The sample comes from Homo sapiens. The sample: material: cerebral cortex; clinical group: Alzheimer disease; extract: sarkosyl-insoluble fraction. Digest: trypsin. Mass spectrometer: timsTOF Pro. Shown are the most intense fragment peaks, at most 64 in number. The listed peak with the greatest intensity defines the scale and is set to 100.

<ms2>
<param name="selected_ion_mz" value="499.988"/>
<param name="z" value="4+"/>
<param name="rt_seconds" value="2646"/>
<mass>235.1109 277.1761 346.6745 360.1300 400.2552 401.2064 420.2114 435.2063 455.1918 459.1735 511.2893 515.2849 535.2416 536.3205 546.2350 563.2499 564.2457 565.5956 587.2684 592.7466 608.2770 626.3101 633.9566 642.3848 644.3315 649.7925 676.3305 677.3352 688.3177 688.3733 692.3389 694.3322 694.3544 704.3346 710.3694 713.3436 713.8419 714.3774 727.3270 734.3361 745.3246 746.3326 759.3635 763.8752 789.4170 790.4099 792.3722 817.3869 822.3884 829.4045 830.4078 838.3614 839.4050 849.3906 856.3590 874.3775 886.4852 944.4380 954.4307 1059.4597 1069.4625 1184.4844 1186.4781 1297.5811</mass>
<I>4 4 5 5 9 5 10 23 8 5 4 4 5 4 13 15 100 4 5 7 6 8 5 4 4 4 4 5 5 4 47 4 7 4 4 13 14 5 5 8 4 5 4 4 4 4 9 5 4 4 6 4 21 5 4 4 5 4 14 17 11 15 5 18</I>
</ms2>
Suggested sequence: VGGAEGTKLDDDFKEMER
Confidence: secure, 99%
Monoisotopic mass: 1995.9208 Da
Cleavages seen: 12 of 17
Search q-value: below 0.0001
Taxon: Homo sapiens
Labelled peaks: 564.2457 (y(4)) | 692.3389 (y(5)) | 435.2063 (y(3)) | 839.4050 (y(6)) | 1297.5811 (y(10)) | 1184.4844 (y(9)) | 713.8419 (y(11)(2+) M+1) | 954.4307 (y(7)) | 546.2350 (y(4)-H2O) | 713.3436 (y(11)(2+)) | 1069.4625 (y(8)) | 420.2114 (y(6)(2+)) | 792.3722 (y(13)(2+)) | 400.2552 (internal GTKL) | 592.7466 (y(9)(2+)) | 608.2770 (b(17)(3+)) | 459.1735 (internal LDDD) | 535.2416 (y(8)(2+)) | 346.6745 (y(5)(2+)) | 704.3346 (y(11)-H2O(2+)) | 763.8752 (y(12)(2+)) | 822.3884 (y(6)-NH3)